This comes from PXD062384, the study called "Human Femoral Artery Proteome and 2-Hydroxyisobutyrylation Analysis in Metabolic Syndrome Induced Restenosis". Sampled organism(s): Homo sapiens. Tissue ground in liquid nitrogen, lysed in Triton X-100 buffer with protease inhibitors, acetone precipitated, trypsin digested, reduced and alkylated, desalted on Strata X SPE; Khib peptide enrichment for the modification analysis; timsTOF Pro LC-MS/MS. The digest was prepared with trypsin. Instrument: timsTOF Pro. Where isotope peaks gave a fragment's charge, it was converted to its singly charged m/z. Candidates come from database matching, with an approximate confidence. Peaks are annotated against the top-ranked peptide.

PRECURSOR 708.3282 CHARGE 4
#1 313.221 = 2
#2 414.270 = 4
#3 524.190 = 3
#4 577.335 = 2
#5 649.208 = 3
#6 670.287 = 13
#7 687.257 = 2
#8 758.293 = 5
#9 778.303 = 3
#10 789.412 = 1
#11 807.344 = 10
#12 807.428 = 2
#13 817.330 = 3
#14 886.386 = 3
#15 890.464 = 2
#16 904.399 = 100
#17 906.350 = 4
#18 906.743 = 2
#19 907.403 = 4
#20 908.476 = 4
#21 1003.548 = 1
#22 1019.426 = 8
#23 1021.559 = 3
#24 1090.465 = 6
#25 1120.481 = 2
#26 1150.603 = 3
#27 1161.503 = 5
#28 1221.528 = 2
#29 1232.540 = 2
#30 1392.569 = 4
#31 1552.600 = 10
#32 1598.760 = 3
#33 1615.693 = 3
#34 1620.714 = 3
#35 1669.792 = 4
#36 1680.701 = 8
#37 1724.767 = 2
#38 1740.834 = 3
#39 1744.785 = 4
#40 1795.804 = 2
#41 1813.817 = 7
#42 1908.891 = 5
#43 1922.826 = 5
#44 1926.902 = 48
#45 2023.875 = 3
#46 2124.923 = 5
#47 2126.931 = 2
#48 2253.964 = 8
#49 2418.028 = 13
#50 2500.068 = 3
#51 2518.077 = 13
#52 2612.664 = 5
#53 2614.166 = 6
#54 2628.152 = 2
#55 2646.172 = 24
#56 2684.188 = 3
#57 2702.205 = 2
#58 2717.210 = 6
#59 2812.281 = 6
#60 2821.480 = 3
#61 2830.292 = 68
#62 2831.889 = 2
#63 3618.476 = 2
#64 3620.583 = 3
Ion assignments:
  670.287 y5
  807.344 y6
  904.399 y7
  1019.426 y8
  1090.465 y9
  1161.503 y10
  1232.540 y11
  1392.569 y12
  1552.600 y13
  1680.701 y14
  1922.826 y16
  2023.875 y17
  2124.923 y18
  2253.964 y19
  2518.077 y21
  2646.172 y22
  2717.210 y23
  313.221 b3
  414.270 b4
  577.335 b5
  807.428 b7
  908.476 b8
  1021.559 b9
  1150.603 b10
  1598.760 b13
  1669.792 b14
  1740.834 b15
  1926.902 b17
  2684.188 b23
  886.386 y7-H2O
  2500.068 y21-H2O
  2628.152 y22-H2O
  789.412 b7-H2O
  890.464 b8-H2O
  1003.548 b9-H2O
  1908.891 b17-H2O
  2830.292 precursor
  524.190 internal-PHEC[Carbamidomethyl]
  687.257 internal-PHEC[Carbamidomethyl]Y
  758.293 internal-PHEC[Carbamidomethyl]YA
Interpretation: LAKTYETTLEKC[Carbamidomethyl]C[Carbamidomethyl]AAADPHEC[Carbamidomethyl]YAK
Reliability: 0.99
Mods: carbamidomethylation on C12, carbamidomethylation on C13 and carbamidomethylation on C21
Calculated mass: 2829.2772 Da
Precursor mass error: +2.3 ppm
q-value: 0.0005
Precursor neutral mass: 2829.284 Da